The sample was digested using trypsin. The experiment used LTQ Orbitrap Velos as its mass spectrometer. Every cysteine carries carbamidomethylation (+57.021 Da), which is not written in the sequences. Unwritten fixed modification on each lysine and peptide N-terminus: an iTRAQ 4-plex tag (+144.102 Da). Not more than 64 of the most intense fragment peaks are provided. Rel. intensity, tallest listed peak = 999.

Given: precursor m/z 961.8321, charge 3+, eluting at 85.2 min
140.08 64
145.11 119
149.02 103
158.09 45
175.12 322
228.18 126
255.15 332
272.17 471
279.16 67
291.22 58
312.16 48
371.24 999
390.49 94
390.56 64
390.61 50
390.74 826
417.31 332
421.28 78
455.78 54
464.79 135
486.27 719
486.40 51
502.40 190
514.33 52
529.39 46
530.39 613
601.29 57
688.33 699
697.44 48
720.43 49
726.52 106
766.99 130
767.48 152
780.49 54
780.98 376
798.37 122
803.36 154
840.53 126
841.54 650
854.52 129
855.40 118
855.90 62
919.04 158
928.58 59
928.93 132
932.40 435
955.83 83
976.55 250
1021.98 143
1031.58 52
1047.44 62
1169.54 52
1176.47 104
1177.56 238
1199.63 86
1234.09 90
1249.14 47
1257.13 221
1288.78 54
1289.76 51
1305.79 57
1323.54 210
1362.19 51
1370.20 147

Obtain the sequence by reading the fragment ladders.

The neutral mass is 2882.474 Da for the 3+ precursor at m/z 961.8321.

y series from the C-terminal end, starting value H2O + H+ (19.018):
y1 175.12: +156.10 = R
y2 272.17: +97.05 = P
y3 371.24: +99.07 = V
y4 486.27: +115.03 = D
y5 601.29: +115.02 = D
y6 688.33: +87.04 = S
y7 803.36: +115.03 = D
y8 932.40: +129.04 = E
y9 1047.44: +115.04 = D
y10 1176.47: +129.03 = E
y11 1323.54: +147.07 = F
Gap from the last y ion to MH+: 1559.94 = an unread stretch

Reading the b ions from the N-terminus, with a proton (1.007) as the start:
b1 417.31: +416.30 = K(+144.10) with the terminal +144.10
b2 530.39: +113.08 = L/I
b4 726.52: +196.13 = tentatively P + V, order unknown
b5 841.54: +115.02 = D
b6 928.58: +87.04 = S

Given the precursor mass, the b ion at 928.58 and the y ion at 1323.54 break bonds that are 632.37 apart: an unread stretch

These steps get as far as KL(196.13 Da)DS(632.37 Da)FEDEDSDDVPR, leaving the gaps open. L is written for L/I.

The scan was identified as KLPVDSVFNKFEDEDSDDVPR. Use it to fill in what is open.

Gap 196.13 -> PV (196.121)
Gap 632.37 -> VFNK[iTRAQ4plex] (632.377)
Calculated mass 2882.466 Da; observed 2882.474 Da.

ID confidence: almost certain, 99%
Interpreted peaks:
371.24: y3
486.27: y4
688.33: y6
841.54: b5
530.39: b2
272.17: y2
932.40: y8
780.98: b10(2+)
417.31: b1
255.15: y2-NH3
175.12: y1
976.55: b13(2+)
1177.56: y19(2+)
1257.13: b18(2+)
1323.54: y11
502.40: a2
919.04: b12(2+)
803.36: y7
1021.98: y16(2+)
464.79: b6(2+)
928.93: y14(2+)
854.52: b11(2+)
798.37: y12(2+)
855.40: y13(2+)
726.52: b4
1176.47: y10
1234.09: y20(2+)
1199.63: b17(2+)
955.83: p-H2O(3+)
421.28: b5(2+)
1047.44: y9
928.58: b6
601.29: y5
455.78: b6-H2O(2+)
514.33: b7(2+)
312.16: PVD internal
158.09: y1-NH3